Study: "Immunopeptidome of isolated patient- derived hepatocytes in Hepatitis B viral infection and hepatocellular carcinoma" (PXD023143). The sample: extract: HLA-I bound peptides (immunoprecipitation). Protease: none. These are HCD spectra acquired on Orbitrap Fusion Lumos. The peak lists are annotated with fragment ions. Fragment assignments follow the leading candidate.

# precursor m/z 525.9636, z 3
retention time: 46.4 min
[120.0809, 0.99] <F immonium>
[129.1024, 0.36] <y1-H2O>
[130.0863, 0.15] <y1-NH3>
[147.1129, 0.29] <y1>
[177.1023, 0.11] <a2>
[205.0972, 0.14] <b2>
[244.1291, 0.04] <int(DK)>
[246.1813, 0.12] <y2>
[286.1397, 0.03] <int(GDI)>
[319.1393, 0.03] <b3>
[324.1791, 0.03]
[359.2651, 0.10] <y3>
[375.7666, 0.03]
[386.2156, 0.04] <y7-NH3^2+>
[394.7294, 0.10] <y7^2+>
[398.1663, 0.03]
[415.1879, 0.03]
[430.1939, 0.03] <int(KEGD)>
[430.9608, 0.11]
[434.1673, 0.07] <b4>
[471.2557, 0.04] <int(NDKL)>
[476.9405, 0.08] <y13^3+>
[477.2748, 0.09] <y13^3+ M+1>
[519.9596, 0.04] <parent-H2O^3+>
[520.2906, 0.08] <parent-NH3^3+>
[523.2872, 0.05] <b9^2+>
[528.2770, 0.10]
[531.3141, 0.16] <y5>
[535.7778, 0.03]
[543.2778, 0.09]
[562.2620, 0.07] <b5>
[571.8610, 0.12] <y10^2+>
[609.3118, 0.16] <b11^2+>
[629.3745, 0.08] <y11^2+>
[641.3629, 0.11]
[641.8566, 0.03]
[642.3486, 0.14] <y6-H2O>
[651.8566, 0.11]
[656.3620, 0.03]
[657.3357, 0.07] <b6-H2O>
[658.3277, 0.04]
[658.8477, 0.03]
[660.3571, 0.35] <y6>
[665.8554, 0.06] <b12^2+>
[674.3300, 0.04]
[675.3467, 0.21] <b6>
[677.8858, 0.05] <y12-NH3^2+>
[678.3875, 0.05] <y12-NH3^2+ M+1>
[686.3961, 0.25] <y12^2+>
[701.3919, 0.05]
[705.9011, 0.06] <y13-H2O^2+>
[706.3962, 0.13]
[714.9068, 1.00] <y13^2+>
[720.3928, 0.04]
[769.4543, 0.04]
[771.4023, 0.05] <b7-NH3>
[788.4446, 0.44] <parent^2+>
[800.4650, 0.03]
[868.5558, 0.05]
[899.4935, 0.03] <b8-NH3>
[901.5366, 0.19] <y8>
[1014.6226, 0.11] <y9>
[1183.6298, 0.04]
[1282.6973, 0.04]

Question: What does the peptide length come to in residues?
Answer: Its length is 14 residues.

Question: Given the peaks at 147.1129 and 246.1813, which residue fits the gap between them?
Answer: Gap of 99.0684 observed, consistent with residue mass 99.0684 for valine (V).

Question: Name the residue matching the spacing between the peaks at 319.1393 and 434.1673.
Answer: Delta = 115.0280; match: aspartate (D) (residue mass 115.0269).

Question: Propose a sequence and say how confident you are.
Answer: FGNDKLIKEGDIVK, secure